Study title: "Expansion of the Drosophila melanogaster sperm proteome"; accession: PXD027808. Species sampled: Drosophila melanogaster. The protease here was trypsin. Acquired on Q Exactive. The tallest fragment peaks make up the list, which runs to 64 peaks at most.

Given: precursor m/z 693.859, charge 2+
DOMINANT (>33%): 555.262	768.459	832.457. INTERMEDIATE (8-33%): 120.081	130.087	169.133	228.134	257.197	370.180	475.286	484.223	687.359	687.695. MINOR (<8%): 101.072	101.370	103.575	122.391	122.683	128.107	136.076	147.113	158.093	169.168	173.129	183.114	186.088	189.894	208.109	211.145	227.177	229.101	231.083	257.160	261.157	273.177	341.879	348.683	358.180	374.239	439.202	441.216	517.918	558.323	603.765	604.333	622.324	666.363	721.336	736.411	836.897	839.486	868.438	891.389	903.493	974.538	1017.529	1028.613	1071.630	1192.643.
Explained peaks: 147.113 = y1 | 261.157 = y2 | 374.239 = y3 | 475.286 = y4 | 622.324 = y5 | 832.457 = y7 | 903.493 = y8 | 1017.529 = y9 | 370.180 = b3 | 484.223 = b4 | 555.262 = b5 | 130.087 = y1-NH3 | 558.323 = y5-CH4SO | 768.459 = y7-CH4SO | 229.101 = a2 | 158.093 = internal NA-CO | 186.088 = internal NA | 211.145 = internal PI | 227.177 = internal LL | 228.134 = internal LN | 358.180 = internal PIM[Oxidation]
Top hit: C[Pyro-carbamidomethyl]LLNAPIM[Oxidation]TINK, probability 70%
Observed mass: 1385.703 Da